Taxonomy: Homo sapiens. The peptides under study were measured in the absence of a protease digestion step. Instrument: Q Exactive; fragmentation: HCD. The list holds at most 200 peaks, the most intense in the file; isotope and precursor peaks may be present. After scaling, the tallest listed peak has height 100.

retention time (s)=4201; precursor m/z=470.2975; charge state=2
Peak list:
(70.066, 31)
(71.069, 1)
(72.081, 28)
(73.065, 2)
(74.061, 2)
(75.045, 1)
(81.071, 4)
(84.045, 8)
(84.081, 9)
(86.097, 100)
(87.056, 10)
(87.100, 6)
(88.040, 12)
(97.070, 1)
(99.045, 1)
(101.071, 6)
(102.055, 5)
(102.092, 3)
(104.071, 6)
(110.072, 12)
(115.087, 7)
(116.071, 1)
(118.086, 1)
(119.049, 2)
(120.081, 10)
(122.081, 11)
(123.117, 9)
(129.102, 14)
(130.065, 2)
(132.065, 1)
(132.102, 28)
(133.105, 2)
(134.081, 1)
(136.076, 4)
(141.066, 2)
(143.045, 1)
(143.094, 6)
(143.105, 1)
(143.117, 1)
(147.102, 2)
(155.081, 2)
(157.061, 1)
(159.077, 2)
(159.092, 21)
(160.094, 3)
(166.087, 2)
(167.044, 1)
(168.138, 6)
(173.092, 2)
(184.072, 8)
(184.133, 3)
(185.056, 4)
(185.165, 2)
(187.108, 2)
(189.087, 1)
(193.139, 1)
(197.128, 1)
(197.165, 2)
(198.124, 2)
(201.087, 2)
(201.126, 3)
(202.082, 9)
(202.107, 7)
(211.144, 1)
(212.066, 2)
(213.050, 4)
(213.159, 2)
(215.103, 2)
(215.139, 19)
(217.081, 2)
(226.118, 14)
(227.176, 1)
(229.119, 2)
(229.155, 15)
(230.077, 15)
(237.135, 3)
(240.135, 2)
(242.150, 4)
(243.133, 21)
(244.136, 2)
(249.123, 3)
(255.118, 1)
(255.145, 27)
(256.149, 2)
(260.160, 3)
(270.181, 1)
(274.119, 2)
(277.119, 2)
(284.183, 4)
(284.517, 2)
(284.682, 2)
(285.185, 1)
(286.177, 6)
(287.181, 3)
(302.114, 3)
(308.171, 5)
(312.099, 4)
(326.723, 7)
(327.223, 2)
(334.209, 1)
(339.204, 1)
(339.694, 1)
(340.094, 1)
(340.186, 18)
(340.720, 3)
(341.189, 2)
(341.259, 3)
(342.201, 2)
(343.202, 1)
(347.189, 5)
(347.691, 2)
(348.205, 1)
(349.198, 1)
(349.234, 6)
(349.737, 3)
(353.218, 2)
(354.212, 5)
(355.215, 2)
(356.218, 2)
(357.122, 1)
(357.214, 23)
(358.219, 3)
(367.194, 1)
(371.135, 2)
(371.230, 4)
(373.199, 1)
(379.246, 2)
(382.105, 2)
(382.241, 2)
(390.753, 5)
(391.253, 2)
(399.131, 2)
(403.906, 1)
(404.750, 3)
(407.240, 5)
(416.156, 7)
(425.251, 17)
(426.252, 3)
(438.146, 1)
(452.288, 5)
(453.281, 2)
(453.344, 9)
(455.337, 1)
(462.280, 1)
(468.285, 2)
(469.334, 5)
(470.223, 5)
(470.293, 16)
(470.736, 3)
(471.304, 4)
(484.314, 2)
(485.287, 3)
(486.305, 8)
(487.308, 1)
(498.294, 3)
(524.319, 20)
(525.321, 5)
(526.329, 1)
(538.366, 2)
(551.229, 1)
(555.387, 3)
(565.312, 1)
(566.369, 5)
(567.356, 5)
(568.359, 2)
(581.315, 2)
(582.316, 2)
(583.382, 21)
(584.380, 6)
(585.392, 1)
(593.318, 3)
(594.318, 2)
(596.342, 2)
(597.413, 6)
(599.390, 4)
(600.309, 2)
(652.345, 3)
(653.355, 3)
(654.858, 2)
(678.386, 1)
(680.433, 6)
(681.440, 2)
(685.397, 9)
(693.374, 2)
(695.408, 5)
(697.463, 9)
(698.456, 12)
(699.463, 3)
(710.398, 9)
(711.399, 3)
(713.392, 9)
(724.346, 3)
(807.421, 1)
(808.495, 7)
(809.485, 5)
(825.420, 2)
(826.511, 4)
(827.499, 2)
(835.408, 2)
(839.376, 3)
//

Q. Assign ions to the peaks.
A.
y(1) +L 132.10
y(2) +Q 260.16
y(3) +P 357.21
y(6) +KVL 697.46
y(6)²⁺ 349.23
y(7) +E 826.51
b(2) +LE 243.13
b(3) +K 371.23
b(5) +VL 583.38
b(6) +P 680.43
b(6)²⁺ 340.72
b(7) +Q 808.50
b(7)²⁺ 404.75
y(2)-H2O 242.15
y(3)-H2O 339.20
y(3)-NH3 340.19
y(7)-NH3 809.49
b(3)-H2O 353.22
b(4)-H2O 452.29
a(2) 215.14
a(5) 555.39
int. VL-CO 185.17
int. PQ-CO 198.12
int. LP 211.14
int. VL 213.16
int. PQ 226.12
immonium P 70.07
immonium V 72.08
immonium E-H2O 84.05
immonium K-NH3 84.08
immonium L/I 86.10
immonium Q 101.07
immonium E 102.06
immonium P+i 71.07
immonium L/I+i 87.10
y(1)+i 133.11
b(2)+i 244.14
y(3)-NH3+i 341.19
y(6)²⁺+i 349.74
y(3)+i 358.22
b(5)+i 584.38
b(6)+i 681.44

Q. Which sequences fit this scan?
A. LEKVLPQL
ID confidence: 98%
Probably co-isolated: NDWVAVHV, 2+, precursor 470.24. Ions: y(1) 118.09, b(2) 230.08, y(2) 255.15, y(3) 354.21, b(3) 416.16, y(4) 425.25, y(5) 524.32, y(6) 710.40